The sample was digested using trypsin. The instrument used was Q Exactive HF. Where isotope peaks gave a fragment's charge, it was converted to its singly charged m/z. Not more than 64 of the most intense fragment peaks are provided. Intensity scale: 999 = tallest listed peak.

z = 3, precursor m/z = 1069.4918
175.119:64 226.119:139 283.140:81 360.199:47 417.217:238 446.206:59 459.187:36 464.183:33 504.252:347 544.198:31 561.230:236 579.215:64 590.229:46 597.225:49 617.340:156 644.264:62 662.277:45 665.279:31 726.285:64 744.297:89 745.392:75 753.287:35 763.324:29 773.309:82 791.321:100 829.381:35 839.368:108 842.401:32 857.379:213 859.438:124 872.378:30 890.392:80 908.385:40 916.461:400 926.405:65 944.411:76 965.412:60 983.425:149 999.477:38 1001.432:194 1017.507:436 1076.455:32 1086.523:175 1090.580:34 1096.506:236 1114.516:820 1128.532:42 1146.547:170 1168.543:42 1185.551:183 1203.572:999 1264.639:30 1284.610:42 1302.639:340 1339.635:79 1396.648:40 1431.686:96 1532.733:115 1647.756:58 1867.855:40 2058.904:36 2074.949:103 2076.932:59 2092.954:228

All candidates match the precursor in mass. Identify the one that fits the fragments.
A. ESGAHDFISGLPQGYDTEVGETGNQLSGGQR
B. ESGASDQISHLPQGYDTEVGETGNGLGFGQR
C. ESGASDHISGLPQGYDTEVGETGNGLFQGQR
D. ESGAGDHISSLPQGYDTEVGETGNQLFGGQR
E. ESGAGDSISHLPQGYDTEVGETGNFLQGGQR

Option A: ESGAHDFISGLPQGYDTEVGETGNQLSGGQR. Matched b and y ions by option: 25 for A, 3 for B, 3 for C, 4 for D and 4 for E.

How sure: high, 99%
Ions assigned: {"y_1": 175.12, "internal PQ": 226.12, "internal PQG": 283.14, "y_3": 360.20, "y_4": 417.22, "internal PQGY": 446.21, "y_5": 504.25, "internal PQGYD": 561.23, "b_6-H2O": 579.22, "b_6": 597.23, "y_6": 617.34, "internal PQGYDT": 662.28, "b_7-H2O": 726.29, "b_7": 744.30, "y_7": 745.39, "a_8": 829.38, "b_8-H2O": 839.37, "b_8": 857.38, "y_8": 859.44, "y_9": 916.46, "b_9-H2O": 926.41, "b_9": 944.41, "b_10-H2O": 983.43, "b_10": 1001.43, "y_10": 1017.51, "a_11": 1086.52, "b_11-H2O": 1096.51, "b_11": 1114.52, "y_11-H2O": 1128.53, "y_11": 1146.55, "y_12-H2O": 1185.55, "y_12": 1203.57, "y_13": 1302.64, "b_13": 1339.64, "b_14": 1396.65, "y_14": 1431.69, "y_15": 1532.73, "y_16": 1647.76, "y_18": 1867.86, "y_20-H2O": 2074.95, "y_20": 2092.95}